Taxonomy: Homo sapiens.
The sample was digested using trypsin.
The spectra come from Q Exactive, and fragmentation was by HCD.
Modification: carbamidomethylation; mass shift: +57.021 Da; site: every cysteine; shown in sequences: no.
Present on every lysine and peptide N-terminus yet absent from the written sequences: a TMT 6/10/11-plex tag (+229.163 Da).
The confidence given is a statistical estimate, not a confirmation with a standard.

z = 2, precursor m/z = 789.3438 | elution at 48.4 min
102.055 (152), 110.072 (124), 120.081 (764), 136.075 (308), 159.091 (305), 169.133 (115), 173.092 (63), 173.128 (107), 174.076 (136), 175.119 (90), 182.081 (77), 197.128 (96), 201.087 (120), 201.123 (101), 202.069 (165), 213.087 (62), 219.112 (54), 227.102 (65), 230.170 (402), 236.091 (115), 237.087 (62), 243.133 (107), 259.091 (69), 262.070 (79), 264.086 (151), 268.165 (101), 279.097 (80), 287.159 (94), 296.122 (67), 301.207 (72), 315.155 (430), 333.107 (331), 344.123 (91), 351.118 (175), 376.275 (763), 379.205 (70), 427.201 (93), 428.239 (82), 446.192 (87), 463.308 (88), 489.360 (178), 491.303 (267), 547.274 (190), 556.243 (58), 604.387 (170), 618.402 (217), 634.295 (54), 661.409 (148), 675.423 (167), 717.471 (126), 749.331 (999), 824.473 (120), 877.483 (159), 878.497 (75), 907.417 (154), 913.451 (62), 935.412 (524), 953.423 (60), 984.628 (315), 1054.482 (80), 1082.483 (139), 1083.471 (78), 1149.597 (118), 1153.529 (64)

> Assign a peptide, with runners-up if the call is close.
{"AMDSDWFAENY": "99%"}

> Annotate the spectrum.
102.055 is imm(E); 120.081 is imm(F); 136.075 is imm(Y); 159.091 is imm(W); 182.081 is y1+; 230.170 is intact tag; 279.097 is y2-NH3+; 296.122 is y2+; 301.207 is b1+; 547.274 is b3+; 749.331 is b5+; 907.417 is a6+; 935.412 is b6+; 1054.482 is a7+; 1082.483 is b7+; 1153.529 is b8+

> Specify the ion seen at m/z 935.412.
The peak at m/z 935.412 is b6+: the first 6 residues (AMDSDW), charge 1+.

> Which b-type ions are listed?
b1, b3, b5, b6, b7 and b8.